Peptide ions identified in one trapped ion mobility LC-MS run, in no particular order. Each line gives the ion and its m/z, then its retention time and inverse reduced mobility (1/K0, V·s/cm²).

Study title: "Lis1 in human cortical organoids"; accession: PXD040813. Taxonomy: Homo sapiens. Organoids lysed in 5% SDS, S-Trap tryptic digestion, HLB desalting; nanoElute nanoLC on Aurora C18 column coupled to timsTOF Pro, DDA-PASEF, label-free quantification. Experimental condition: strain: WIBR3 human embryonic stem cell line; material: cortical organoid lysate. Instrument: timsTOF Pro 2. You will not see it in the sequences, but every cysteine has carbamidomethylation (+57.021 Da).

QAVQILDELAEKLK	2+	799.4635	68.8	1.072
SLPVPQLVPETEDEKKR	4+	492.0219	43.6	0.763
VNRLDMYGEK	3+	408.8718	17.3	0.688
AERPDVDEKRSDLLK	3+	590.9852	17.6	0.828
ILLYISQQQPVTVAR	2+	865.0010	57.4	1.076
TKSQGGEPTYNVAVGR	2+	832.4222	18.7	1.014
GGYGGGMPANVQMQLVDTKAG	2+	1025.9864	54.1	1.119
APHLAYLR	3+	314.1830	22.5	0.665
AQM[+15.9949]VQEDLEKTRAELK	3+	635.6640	29.8	0.862
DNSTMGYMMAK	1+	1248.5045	35.1	1.527
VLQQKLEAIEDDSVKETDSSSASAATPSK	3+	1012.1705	42.9	1.062
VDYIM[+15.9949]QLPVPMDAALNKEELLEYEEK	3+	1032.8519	76.4	1.036
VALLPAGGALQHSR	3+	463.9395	36.2	0.804
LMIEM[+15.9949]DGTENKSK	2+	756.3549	14.6	0.994
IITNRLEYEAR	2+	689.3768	25.9	0.967